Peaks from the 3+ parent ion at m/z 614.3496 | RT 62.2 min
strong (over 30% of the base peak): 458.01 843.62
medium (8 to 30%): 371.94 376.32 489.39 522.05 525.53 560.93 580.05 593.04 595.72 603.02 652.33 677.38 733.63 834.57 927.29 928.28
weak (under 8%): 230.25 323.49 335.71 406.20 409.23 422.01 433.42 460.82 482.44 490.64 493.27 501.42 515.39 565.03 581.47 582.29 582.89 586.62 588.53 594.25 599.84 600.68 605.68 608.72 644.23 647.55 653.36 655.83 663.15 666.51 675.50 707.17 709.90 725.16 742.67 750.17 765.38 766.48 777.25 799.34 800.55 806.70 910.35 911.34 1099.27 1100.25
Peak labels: 376.32 -> y1 +K(tmt) | 489.39 -> y2 +I | 652.33 -> y3 +Y | 927.29 -> y5 +QF | 371.94 -> b4^2+ | 458.01 -> b6^2+ +GD | 595.72 -> b8^2+ +QF | 733.63 -> b10^2+ +YI | 522.05 -> y6^2+ or b7^2+ | 653.36 -> y3 13C
Leading candidate: (tmt)-IRQDGDQFYIK(tmt)
Confidence in the match: 99%
Formula: C78[13C]8H135N19[15N]2O23
Calculated mass: 1840.0249 Da
Error: +1.1 ppm
Organism: Homo sapiens

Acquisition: Material from Homo sapiens was analysed. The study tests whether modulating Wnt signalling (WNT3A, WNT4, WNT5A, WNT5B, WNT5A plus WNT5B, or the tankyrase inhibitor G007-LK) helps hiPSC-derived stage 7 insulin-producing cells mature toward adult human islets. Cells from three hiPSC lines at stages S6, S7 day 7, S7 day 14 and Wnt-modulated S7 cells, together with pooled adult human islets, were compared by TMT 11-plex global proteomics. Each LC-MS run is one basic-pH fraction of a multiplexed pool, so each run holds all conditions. Digestion protease: trypsin. Instrument: Orbitrap Fusion (fragmentation by CID). Low-resolution MS/MS; allow 0.5 m/z on fragment masses.